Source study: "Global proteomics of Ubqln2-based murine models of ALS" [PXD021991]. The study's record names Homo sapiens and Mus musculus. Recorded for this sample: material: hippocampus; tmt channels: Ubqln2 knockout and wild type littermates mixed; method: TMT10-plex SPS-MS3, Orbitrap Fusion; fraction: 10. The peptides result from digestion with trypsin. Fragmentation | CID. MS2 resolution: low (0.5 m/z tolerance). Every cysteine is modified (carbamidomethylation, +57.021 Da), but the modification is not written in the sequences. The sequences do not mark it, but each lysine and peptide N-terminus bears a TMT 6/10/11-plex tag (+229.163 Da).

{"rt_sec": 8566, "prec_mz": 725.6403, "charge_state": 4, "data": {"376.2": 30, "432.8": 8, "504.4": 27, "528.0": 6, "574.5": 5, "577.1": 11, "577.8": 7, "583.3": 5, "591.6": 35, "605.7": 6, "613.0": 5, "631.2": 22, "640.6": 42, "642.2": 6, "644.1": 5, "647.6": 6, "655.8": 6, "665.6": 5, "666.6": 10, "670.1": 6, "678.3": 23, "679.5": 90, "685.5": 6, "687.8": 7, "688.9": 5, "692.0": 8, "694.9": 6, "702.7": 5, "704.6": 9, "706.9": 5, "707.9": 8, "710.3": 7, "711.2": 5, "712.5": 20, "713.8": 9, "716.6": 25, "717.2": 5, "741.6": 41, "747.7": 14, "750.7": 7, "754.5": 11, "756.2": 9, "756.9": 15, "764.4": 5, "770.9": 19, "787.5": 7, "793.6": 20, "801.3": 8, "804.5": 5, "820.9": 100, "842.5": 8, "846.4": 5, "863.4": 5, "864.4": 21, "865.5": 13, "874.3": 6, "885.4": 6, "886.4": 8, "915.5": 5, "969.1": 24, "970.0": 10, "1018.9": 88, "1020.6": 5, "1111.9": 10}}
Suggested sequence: AEHFATPAVGDSVQPSLVWSSQK (99%)
Modifications: only the fixed ones | Calculated monoisotopic mass: 2898.5282 Da | Matched intensity: 30% | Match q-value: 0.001 | Protein match: RAB11-binding protein RELCH (Relch, Q148V7) | Location: 392-414 | Protein's organism: Mus musculus | Observed mass: 2898.532 Da
Assigned peaks: 376.2 [y1+] | 432.8 [y5++] | 504.4 [y2+] | 577.1 [b9++] | 605.7 [b10++] | 678.3 [y4+] | 706.9 [b12++] | 756.2 [b13++] | 846.4 [y5-H2O+] | 864.4 [y5+] | 865.5 [y5+ M+1] | 886.4 [b6+] | 969.1 [b17++] | 1018.9 [b18++] | 1111.9 [b19++]